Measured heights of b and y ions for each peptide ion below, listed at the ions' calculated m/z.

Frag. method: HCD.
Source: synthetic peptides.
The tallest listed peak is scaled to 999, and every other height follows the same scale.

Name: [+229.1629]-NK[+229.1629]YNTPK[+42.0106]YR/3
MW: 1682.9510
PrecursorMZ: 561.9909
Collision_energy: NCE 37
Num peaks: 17
175.119 999 y1+
303.174 80 y4++
338.182 120 y2+
344.213 250 b1+
351.239 360 b2++
432.771 300 b3++
489.792 819 b4++
508.288 70 y3+
540.316 889 b5++
588.843 160 b6++
605.341 679 y4+
670.880 140 y8++
673.895 619 b7++
706.388 350 y5+
755.427 360 b8++
820.431 220 y6+
983.495 150 y7+

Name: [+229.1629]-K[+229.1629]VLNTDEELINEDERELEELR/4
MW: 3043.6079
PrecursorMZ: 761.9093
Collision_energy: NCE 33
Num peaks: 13
175.119 250 y1+
288.203 624 y2+
400.294 250 b3++
537.283 999 y8++
565.353 250 b6++
629.874 125 b7++
694.395 375 b8++
750.937 500 b9++
807.479 125 b10++
876.797 250 b18+++
919.811 375 b19+++
958.466 125 y15++
986.536 250 b13++

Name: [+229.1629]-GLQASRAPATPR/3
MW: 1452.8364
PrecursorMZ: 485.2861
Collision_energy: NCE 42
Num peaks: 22
175.119 470 y1+
271.158 220 y5++
272.172 260 y2+
287.192 160 b1+
306.677 20 y6++
373.219 90 y3+
384.727 30 y7++
400.276 370 b2+
421.756 420 b6++
428.243 30 y8++
444.257 200 y4+
457.274 170 b7++
463.762 70 y9++
505.801 90 b8++
528.334 549 b3+
541.309 999 y5+
584.333 40 y11++
591.843 190 b10++
599.371 300 b4+
612.346 390 y6+
686.403 130 b5+
926.517 20 y9+

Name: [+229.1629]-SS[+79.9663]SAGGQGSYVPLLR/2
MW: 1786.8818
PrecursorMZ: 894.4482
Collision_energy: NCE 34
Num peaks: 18
175.119 999 y1+
288.203 140 y2+
317.202 390 b1+
401.287 60 y3+
484.201 110 b2+
498.340 909 y4+
597.408 130 y5+
642.270 80 b4+
756.313 60 b6+
760.472 100 y6+
847.504 110 y7+
884.371 100 b7+
904.525 260 y8+
1089.605 170 y10+
1146.627 340 y11+
1217.664 230 y12+
1290.557 130 b11+
1304.696 480 y13+

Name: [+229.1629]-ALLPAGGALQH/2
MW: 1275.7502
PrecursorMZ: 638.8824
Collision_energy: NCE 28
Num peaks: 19
156.077 999 y1+
284.135 160 y2+
301.207 80 b1+
397.219 90 y3+
414.291 150 b2+
468.257 30 y4+
525.278 30 y5+
527.375 589 b3+
582.299 60 y6+
624.428 30 b4+
695.465 150 b5+
750.389 230 y8+
752.487 90 b6+
809.508 220 b7+
863.473 60 y9+
880.545 769 b8+
976.557 30 y10+
993.629 739 b9+
1121.688 949 b10+

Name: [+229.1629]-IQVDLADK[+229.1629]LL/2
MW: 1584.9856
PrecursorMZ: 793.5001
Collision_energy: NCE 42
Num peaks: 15
343.254 999 b1+
471.313 769 b2+
570.381 260 b3+
602.444 749 y3+
671.411 170 b8++
685.408 969 b4+
717.471 140 y4+
727.953 90 b9++
788.508 180 y5+
798.492 250 b5+
869.529 200 b6+
901.592 260 y6+
984.556 509 b7+
1016.619 100 y7+
1243.746 70 y9+

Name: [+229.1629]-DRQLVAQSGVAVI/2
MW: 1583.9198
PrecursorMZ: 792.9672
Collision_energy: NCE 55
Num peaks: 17
132.102 204 y1+
231.170 182 y2+
345.197 885 b1+
456.777 477 b6++
458.297 114 y5+
501.298 999 b2+
520.806 613 b7++
564.322 136 b8++
592.833 68 b9++
629.357 204 b3+
727.420 23 b12++
742.441 272 b4+
841.509 250 b5+
912.546 272 b6+
1040.605 45 b7+
1127.637 45 b8+
1184.658 45 b9+

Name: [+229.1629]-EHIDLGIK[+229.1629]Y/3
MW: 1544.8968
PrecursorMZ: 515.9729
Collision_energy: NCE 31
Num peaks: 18
182.081 20 y1+
248.639 80 b2++
305.182 50 b3++
359.213 60 b1+
362.695 999 b4++
419.237 90 b5++
447.748 470 b6++
496.272 569 b2+
504.290 10 b7++
539.339 579 y2+
609.356 50 b3+
652.423 140 y3+
709.445 500 y4+
724.383 250 b4+
822.529 180 y5+
837.467 30 b5+
894.488 160 b6+
937.556 180 y6+

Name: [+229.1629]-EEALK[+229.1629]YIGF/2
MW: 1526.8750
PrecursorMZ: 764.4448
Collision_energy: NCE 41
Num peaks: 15
166.086 30 y1+
223.108 10 y2+
359.213 420 b1+
488.255 809 b2+
515.321 629 b5++
559.292 999 b3+
596.853 430 b6++
653.395 130 b7++
672.377 689 b4+
681.905 40 b8++
856.513 200 y5+
969.597 50 y6+
1029.635 30 b5+
1040.634 90 y7+
1169.677 50 y8+

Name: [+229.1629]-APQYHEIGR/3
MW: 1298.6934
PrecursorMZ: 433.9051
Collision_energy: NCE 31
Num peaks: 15
175.119 290 y1+
232.140 150 y2+
301.207 450 b1+
306.167 649 y5++
345.224 589 y3+
387.698 50 y6++
398.260 60 b2+
413.724 210 b5++
474.267 999 y4+
478.245 240 b6++
500.254 200 y8++
526.319 929 b3+
611.326 789 y5+
689.382 729 b4+
774.389 300 y6+